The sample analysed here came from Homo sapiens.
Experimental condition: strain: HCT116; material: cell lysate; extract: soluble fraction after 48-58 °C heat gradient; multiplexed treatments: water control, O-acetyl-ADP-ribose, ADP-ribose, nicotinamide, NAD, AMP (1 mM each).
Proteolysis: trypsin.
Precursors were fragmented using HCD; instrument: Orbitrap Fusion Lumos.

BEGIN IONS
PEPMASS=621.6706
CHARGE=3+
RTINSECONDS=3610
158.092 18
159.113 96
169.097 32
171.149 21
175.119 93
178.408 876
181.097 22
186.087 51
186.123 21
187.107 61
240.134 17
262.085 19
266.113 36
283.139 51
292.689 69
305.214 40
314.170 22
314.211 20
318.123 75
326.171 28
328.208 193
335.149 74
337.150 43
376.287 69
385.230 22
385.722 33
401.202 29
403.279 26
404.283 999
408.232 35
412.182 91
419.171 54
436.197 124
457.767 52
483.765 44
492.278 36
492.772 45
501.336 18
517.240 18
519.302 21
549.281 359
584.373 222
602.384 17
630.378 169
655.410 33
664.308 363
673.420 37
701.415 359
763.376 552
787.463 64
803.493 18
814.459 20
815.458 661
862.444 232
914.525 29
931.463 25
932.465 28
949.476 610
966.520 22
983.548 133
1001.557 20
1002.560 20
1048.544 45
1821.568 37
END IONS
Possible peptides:
1) (+304.21)-VPT(+27.99)ANVSVVDLTC(+57.02)R (prob. 0.65)
2) other (prob. 0.35)
Neutral mass: 1861.990 Da
Peak assignments: y1-NH3 = 158.092, int. VS-CO = 159.113, int. VS-H2O = 169.097, y1 = 175.119, int. AN = 186.087, int. VS = 187.107, int. TC(+57.02) = 262.085, whole tag = 305.214, int. VVD = 314.170, y2-NH3 = 318.123, y2 = 335.149, a1 = 376.287, int. SVVD = 401.202, b1 = 404.283, int. PT(+27.99)AN = 412.182, y3-NH3 = 419.171, y3 = 436.197, b2 = 501.336, y4 = 549.281, a3 = 602.384, b3 = 630.378, y5 = 664.308, a4 = 673.420, b4 = 701.415, y6 = 763.376, a5 = 787.463, b5 = 815.458, y7 = 862.444, b6 = 914.525, y8-H2O = 931.463, y8-H2O+i = 932.465, y8 = 949.476, b7-H2O = 983.548, b7 = 1001.557, b7+i = 1002.560, y9 = 1048.544